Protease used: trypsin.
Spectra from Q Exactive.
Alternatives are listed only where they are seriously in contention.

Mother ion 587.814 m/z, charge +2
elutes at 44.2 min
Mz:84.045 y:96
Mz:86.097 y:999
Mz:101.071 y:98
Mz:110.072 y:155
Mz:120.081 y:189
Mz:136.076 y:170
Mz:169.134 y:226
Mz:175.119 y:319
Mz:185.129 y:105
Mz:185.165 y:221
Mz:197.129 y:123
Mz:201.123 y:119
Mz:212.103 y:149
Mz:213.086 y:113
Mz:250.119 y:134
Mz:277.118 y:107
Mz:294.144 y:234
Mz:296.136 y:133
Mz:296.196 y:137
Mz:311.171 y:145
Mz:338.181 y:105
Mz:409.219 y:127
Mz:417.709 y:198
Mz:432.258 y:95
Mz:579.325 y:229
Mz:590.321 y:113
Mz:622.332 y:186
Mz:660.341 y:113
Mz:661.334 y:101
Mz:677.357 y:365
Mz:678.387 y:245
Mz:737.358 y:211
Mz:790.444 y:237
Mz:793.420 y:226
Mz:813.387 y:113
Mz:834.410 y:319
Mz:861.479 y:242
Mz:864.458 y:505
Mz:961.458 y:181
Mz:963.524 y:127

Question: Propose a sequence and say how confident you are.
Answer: NPVADVFVASR
Reliability: very strong, 99%

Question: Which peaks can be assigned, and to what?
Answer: 120.081 (imm. F); 175.119 (y1+); 212.103 (b2+); 294.144 (b3-NH3+); 311.171 (b3+); 432.258 (y4+); 579.325 (y5+); 678.387 (y6+); 793.420 (y7+); 864.458 (y8+); 963.524 (y9+)

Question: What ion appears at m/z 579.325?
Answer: m/z 579.325 represents y5+, namely the last 5 residues (FVASR), charge 1+.

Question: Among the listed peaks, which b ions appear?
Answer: b2 and b3.

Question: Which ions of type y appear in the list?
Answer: y1, y4, y5, y6, y7, y8 and y9.

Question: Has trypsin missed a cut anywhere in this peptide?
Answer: None.